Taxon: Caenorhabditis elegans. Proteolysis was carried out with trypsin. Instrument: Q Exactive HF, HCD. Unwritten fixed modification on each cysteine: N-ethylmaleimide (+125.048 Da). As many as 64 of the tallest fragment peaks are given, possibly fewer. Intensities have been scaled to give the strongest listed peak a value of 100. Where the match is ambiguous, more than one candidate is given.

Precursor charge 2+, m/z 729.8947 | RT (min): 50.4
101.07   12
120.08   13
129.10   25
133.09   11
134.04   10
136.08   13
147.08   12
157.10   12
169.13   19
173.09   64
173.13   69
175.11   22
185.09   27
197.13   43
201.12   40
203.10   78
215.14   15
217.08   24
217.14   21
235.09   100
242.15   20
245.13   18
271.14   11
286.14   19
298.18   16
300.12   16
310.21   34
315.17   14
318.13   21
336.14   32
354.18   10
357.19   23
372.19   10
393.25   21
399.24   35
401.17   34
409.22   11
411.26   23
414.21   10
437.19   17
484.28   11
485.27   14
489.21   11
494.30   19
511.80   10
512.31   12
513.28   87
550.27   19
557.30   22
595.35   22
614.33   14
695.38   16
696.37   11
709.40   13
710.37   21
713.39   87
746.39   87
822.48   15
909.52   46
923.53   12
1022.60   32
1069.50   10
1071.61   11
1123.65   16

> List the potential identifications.
1. TVNK[+114.0429]GVPVLTTTD	99%

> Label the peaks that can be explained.
235.09  y2
513.28  internal VNK[+114.0429]G
746.39  y7
713.39  b6
203.10  internal TT
173.13  a2
909.52  b8
197.13  internal VP
201.12  b2
399.24  internal K[+114.0429]GV
310.21  internal PVL
336.14  y3
1022.60  b9
185.09  internal TT-H2O
129.10  internal GV-CO
217.08  y2-H2O
357.19  internal NK[+114.0429]
411.26  internal PVLT
175.11  internal TT-CO
557.30  b4
318.13  y3-H2O
169.13  internal VP-CO
550.27  y5
437.19  y4
1123.65  b10
695.38  b6-H2O
215.14  internal LT
614.33  b5
315.17  b3
157.10  internal GV
512.31  internal PVLTT
696.37  b6-NH3
511.80  b9++
134.04  y1
414.21  internal NK[+114.0429]G